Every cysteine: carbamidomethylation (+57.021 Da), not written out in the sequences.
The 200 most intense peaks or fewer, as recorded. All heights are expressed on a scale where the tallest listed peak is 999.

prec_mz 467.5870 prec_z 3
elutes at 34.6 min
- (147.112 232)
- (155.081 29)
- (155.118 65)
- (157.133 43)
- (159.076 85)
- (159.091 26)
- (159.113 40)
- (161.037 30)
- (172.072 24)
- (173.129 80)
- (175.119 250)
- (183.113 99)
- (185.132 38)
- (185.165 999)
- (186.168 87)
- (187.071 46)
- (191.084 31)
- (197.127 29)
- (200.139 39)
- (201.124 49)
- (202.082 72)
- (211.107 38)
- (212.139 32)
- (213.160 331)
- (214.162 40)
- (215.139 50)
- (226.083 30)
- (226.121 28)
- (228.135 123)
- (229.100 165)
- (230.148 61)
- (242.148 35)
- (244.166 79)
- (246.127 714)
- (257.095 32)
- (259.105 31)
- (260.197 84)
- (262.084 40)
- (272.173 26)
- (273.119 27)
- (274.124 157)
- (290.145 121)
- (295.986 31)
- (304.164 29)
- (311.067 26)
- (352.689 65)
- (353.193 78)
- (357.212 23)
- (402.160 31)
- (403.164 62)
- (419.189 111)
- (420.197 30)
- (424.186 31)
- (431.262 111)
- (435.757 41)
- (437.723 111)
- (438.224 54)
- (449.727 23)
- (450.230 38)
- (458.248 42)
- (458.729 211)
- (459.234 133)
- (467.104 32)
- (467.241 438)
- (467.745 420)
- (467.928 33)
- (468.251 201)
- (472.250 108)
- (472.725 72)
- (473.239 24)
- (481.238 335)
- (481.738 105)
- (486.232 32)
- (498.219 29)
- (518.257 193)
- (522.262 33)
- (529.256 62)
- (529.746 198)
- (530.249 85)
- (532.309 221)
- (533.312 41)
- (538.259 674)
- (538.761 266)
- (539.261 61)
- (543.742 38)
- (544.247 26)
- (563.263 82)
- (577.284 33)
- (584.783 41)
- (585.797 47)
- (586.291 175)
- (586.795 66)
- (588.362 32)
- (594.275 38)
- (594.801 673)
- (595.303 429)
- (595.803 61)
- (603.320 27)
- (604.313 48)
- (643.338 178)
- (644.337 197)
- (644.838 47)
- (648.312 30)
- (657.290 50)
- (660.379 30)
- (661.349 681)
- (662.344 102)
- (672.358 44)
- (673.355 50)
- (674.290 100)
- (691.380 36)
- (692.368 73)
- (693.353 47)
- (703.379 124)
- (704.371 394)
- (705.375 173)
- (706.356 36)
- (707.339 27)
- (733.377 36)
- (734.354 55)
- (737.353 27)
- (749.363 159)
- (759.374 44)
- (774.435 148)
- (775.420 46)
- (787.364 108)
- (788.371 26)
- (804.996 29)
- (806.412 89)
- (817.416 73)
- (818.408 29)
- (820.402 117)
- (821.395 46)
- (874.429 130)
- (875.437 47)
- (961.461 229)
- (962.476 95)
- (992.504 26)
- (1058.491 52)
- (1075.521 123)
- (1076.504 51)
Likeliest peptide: LVINSGNGKVEDR (99%)
Chemical formula: C58H101N19O21
Bond coverage: 11 of 12
Order taken from the database: G8-K9
Fragment matches:
175.119	y_1 +R
290.145	y_2 +D
419.189	y_3 +E
518.257	y_4 +V
703.379	y_6 +GK
817.416	y_7 +N
874.429	y_8 +G
437.723	y_8 2+
961.461	y_9 +S
481.238	y_9 2+
1075.521	y_10 +N
538.259	y_10 2+
594.801	y_11 2+ +I
644.337	y_12 2+ +V
213.160	b_2 +LV
273.119	y_2-NH3
402.160	y_3-NH3
472.725	y_9-NH3 2+
1058.491	y_10-NH3
529.256	y_10-H2O 2+
529.746	y_10-NH3 2+
585.797	y_11-H2O 2+
586.291	y_11-NH3 2+
185.165	a_2
172.072	int(GN)
200.139	int(IN-CO)
202.082	int(NS)
228.135	int(IN)
259.105	int(NSG)
357.212	int(KVE)
186.168	a_2 isotope
214.162	b_2 isotope
438.224	y_8 2+ isotope
481.738	y_9 2+ isotope
530.249	y_10-NH3 2+ isotope
538.761	y_10 2+ isotope
539.261	y_10 2+ 2nd isotope
586.795	y_11-NH3 2+ isotope
595.303	y_11 2+ isotope
595.803	y_11 2+ 2nd isotope
644.838	y_12 2+ isotope
875.437	y_8 isotope
Further peaks fit a co-eluting peptide: CLETGNLK/2 at m/z 467.74, with y_1 147.112, y_2 260.197, b_2 274.124, b_3 403.164, y_4 431.262, y_5 532.309, y_6 661.349, y_7 774.435

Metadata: This one is from Cricetulus griseus. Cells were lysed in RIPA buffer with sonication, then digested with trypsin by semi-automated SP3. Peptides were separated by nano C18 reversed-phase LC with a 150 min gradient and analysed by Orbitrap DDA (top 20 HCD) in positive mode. Proteins were proteolysed with trypsin. Peptides were fragmented with HCD and the spectra were recorded on Orbitrap Eclipse.